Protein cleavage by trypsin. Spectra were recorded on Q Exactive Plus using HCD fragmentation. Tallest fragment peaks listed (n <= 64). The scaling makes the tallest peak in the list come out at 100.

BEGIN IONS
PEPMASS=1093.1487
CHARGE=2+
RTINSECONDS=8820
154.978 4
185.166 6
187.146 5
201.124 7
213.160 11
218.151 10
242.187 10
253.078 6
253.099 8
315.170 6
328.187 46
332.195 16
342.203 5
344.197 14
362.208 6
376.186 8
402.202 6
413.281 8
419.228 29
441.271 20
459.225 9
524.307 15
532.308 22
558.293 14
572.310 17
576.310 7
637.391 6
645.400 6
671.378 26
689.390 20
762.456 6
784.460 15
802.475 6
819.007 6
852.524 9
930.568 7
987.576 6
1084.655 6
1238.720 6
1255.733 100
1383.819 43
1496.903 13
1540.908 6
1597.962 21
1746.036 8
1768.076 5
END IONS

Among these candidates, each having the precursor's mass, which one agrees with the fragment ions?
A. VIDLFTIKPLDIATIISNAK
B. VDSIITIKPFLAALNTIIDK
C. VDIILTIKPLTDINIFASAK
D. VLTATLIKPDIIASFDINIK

Result: A, VIDLFTIKPLDIATIISNAK. In terms of matched b and y ions, the counts are 16 for A, 0 for B, 3 for C and 1 for D.

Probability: 0.99
Ion assignments:
| m/z | ion |
|---|---|
| 185.166 | a2 |
| 201.124 | y2-NH3 |
| 213.160 | b2 |
| 218.151 | y2 |
| 242.187 | internal IK |
| 315.170 | y3-NH3 |
| 328.187 | b3 |
| 332.195 | y3 |
| 342.203 | internal IDL |
| 344.197 | internal LFT-H2O |
| 362.208 | internal LFT |
| 376.186 | internal DLF |
| 402.202 | y4-NH3 |
| 419.228 | y4 |
| 441.271 | b4 |
| 532.308 | y5 |
| 645.400 | y6 |
| 671.378 | b6-H2O |
| 689.390 | b6 |
| 784.460 | b7-H2O |
| 802.475 | b7 |
| 930.568 | b8 |
| 1238.720 | b11-NH3 |
| 1255.733 | b11 |
| 1383.819 | y13 |
| 1496.903 | y14 |
| 1540.908 | b14 |
| 1597.962 | y15 |